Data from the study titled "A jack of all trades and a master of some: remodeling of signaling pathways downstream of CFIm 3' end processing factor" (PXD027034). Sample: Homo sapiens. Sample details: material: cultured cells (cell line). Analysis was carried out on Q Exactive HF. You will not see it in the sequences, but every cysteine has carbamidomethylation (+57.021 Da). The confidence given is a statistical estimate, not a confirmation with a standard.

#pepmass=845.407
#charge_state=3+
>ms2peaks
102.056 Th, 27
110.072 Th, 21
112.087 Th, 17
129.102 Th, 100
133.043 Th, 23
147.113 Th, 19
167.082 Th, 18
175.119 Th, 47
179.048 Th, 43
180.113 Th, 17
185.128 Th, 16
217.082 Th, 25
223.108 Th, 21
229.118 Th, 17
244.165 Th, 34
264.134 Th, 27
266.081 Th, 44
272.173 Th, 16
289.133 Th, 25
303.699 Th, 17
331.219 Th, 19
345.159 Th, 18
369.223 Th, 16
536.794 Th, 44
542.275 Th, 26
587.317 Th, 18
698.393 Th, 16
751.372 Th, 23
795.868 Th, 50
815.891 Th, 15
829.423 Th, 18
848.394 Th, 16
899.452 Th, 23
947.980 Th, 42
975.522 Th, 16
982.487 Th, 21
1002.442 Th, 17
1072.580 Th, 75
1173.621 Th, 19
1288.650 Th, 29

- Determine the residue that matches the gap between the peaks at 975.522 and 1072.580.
  Difference 97.058, in line with proline (P) (residue mass 97.053).

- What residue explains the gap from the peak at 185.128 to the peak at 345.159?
  The gap amounts to 160.031; the matching residue is cysteine (C) with carbamidomethylation at residue mass 160.031.

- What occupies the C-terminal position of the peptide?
  Lysine, written K.

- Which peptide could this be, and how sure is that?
  - IACKS[Phospho]PPPESVDTPTSTKQWPK (99%)

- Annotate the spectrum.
  - 129.102: y1-H2O
- 1072.580: y9
- 536.794: y9++
- 947.980: y17++
- 244.165: y2
- 1288.650: y11
- 102.056: E immonium
- 542.275: b5-H3PO4
- 133.043: C(cam) immonium
- 899.452: y16++
- 982.487: y18-H3PO4++
- 1173.621: y10
- 147.113: y1
- 345.159: b3
- 587.317: y10++
- 185.128: b2
- 975.522: y8

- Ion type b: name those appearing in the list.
  b2 and b3.

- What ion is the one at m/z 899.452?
  m/z 899.452 represents y16++, namely the last 16 residues (PPESVDTPTSTKQWPK), charge 2+.

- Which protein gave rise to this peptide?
  Proliferation marker protein Ki-67 (MKI67, P46013), residues 1127 to 1148.